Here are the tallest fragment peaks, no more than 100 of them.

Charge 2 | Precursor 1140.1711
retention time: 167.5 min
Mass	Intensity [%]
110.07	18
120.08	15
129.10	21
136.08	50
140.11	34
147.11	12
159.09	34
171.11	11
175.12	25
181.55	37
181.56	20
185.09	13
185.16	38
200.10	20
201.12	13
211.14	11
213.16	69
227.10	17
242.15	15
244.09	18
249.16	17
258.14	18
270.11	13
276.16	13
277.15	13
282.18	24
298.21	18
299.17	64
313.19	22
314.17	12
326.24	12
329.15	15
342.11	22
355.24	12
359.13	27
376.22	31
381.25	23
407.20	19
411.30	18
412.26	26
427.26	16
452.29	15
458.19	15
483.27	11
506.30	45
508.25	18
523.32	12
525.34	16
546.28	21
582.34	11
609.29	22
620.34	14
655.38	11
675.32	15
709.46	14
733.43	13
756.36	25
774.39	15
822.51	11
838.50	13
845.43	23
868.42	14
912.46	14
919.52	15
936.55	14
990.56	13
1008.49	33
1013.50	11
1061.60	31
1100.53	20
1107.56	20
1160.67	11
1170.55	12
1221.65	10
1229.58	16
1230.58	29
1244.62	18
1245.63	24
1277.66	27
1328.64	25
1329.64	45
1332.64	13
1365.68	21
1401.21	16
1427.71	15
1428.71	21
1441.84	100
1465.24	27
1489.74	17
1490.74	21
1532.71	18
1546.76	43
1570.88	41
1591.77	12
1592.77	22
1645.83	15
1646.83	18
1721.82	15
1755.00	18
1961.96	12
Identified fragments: {"y13": 1441.84, "b3": 299.17, "Y immonium": 136.08, "y4": 506.30, "y14": 1570.88, "y10": 1061.60, "b4": 412.26, "int PK(+56.03)V": 381.25, "int AQI": 313.19, "y1-H2O": 129.10, "int ASV": 258.14, "int ILK(+56.03)": 411.30, "y15": 1755.00, "b5": 525.34, "int LK(+56.03)E": 427.26, "y8": 919.52, "int VAA": 242.15, "int PK(+56.03)VA": 452.29, "y5": 620.34, "b6": 709.46, "y9": 990.56, "b7": 838.50, "y6": 733.43, "y1": 147.11, "int PK(+56.03)VAA": 523.32, "int QIL": 355.24, "b2": 171.11, "y11": 1160.67}
Interpretation: VAQILK(+56.03)EPK(+56.03)VAASVLNPYVK (90%)
Molecular formula: C107H179N25O29
Monoisotopic mass: 2278.3301 Da
Share of listed intensity explained: 32%
Bond coverage: 14 of 19
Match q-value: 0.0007
Observed mass: 2278.328 Da
Order not fixed by the main ion series: V1-A2, P8-K9, S13-V14, P17-V19

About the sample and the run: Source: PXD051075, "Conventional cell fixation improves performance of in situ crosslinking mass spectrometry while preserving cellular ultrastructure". The study covers Escherichia coli and Homo sapiens. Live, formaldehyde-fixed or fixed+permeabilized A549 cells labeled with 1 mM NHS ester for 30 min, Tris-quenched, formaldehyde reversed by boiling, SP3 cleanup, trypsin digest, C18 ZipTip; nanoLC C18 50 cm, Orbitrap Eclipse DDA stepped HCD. Conditions of this sample: strain: A549; material: cells; treatment: no fixation; dose: 1 mM labeling reagent; time: 30 min labeling; medium: Ham's F-12K with 10% FBS. The protease used was trypsin. The measurements used Orbitrap Eclipse as the mass spectrometer and HCD for fragmentation.